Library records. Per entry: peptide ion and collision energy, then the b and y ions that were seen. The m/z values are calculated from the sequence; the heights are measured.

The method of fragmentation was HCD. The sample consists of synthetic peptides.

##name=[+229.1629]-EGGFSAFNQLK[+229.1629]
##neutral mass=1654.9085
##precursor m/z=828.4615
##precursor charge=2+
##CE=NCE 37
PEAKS
- 359.213|52 <b1>
- 376.276|100 <y1>
- 416.234|20 <b2>
- 473.256|33 <b3>
- 489.360|50 <y2>
- 592.337|38 <y8++>
- 617.418|27 <y3>
- 620.324|39 <b4>
- 649.359|2 <y10++>
- 707.356|55 <b5>
- 731.461|37 <y4>
- 778.393|67 <b6>
- 878.530|32 <y5>
- 925.462|38 <b7>
- 949.567|20 <y6>
- 1036.599|19 <y7>
- 1039.505|47 <b8>
- 1167.563|46 <b9>
- 1183.667|7 <y8>
- 1240.689|6 <y9>
- 1280.647|24 <b10>
- 1297.710|28 <y10>

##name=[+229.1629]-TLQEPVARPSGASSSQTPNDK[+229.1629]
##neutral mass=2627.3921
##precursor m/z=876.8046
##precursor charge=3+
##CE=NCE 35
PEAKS
- 331.218|32 <b1>
- 351.703|6 <y4++>
- 376.276|100 <y1>
- 402.227|3 <y5++>
- 444.302|21 <b2>
- 491.303|15 <y2>
- 562.835|18 <b8++>
- 572.361|35 <b3>
- 605.346|7 <y3>
- 632.323|13 <y10++>
- 701.403|63 <b4>
- 702.398|84 <y4>
- 718.907|1 <b12++>
- 762.423|4 <b13++>
- 798.456|4 <b5>
- 803.446|13 <y5>
- 805.939|4 <b14++>
- 849.455|4 <b15++>
- 866.445|3 <y15++>
- 897.524|16 <b6>
- 913.484|15 <b16++>
- 931.505|6 <y6>
- 964.008|16 <b17++>
- 964.505|53 <y17++>
- 968.561|13 <b7>
- 1018.537|10 <y7>
- 1029.027|9 <y18++>
- 1069.556|4 <b19++>
- 1093.056|6 <y19++>
- 1105.569|7 <y8>
- 1124.662|4 <b8>
- 1127.069|32 <b20++>
- 1149.598|9 <y20++>
- 1192.601|6 <y9>
- 1504.744|13 <y13>
- 1825.961|3 <b16>

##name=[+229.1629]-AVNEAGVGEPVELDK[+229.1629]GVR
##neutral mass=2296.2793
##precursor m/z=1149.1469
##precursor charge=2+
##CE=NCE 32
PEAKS
- 175.119|14 <y1>
- 301.207|26 <b1>
- 331.209|6 <y3>
- 400.276|28 <b2>
- 514.319|14 <b3>
- 621.374|2 <y9++>
- 643.361|38 <b4>
- 688.467|100 <y4>
- 714.398|35 <b5>
- 763.941|2 <y12++>
- 771.420|24 <b6>
- 792.451|2 <y13++>
- 803.494|7 <y5>
- 827.970|7 <y14++>
- 870.488|44 <b7>
- 892.491|3 <y15++>
- 916.578|19 <y6>
- 927.510|13 <b8>
- 949.513|4 <y16++>
- 999.047|10 <y17++>
- 1012.557|3 <b16++>
- 1045.620|6 <y7>
- 1056.552|54 <b9>
- 1062.091|9 <b17++>
- 1241.741|63 <y9>
- 1252.673|4 <b11>
- 1370.784|6 <y10>
- 1381.716|10 <b12>
- 1427.806|39 <y11>
- 1494.800|2 <b13>
- 1526.874|5 <y12>
- 1583.895|21 <y13>
- 1609.827|33 <b14>
- 1654.932|16 <y14>
- 1783.975|3 <y15>
- 1898.018|8 <y16>
- 1997.086|2 <y17>

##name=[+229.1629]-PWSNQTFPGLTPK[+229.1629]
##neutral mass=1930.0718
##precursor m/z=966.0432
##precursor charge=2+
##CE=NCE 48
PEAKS
- 327.223|6 <b1>
- 376.276|47 <y1>
- 473.328|100 <y2>
- 513.302|33 <b2>
- 574.376|8 <y3>
- 600.334|25 <b3>
- 714.377|26 <b4>
- 744.482|2 <y5>
- 841.534|4 <y6>
- 842.436|22 <b5>
- 943.484|8 <b6>
- 1090.552|2 <b7>

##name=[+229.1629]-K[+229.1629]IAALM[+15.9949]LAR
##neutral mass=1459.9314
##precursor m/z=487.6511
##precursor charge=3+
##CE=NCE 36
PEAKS
- 175.119|64 <y1>
- 246.156|5 <y2>
- 294.218|35 <b1++>
- 350.760|25 <b2++>
- 359.240|10 <y3>
- 386.278|43 <b3++>
- 421.797|67 <b4++>
- 478.339|100 <b5++>
- 551.857|48 <b6++>
- 587.428|6 <b1>
- 608.399|10 <b7++>
- 643.917|4 <b8++>
- 690.397|4 <y6>
- 700.512|1 <b2>
- 761.434|5 <y7>
- 771.549|4 <b3>
- 842.586|6 <b4>
- 874.518|5 <y8>
- 955.670|5 <b5>

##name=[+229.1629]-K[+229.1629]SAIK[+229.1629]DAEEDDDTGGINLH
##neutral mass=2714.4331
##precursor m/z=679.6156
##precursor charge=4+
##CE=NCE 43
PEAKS
- 156.077|100 <y1>
- 269.161|10 <y2>
- 294.218|3 <b1++>
- 337.734|3 <b2++>
- 373.252|6 <b3++>
- 383.204|4 <y3>
- 405.951|2 <b5+++>
- 429.794|3 <b4++>
- 444.294|30 <b6+++>
- 467.973|4 <b7+++>
- 510.987|9 <b8+++>
- 554.001|5 <b9+++>
- 587.428|2 <b1>
- 592.343|12 <b10+++>
- 608.423|3 <b5++>
- 630.686|13 <b11+++>
- 665.937|16 <b6++>
- 669.028|24 <b12+++>
- 674.460|2 <b2>
- 701.455|3 <b7++>
- 702.711|3 <b13+++>
- 721.718|5 <b14+++>
- 740.725|3 <b15+++>
- 745.497|3 <b3>
- 765.977|4 <b8++>
- 858.581|2 <b4>
- 888.011|4 <b10++>
- 945.525|5 <b11++>
- 1003.038|7 <b12++>
- 1082.073|2 <b14++>
- 1110.584|4 <b15++>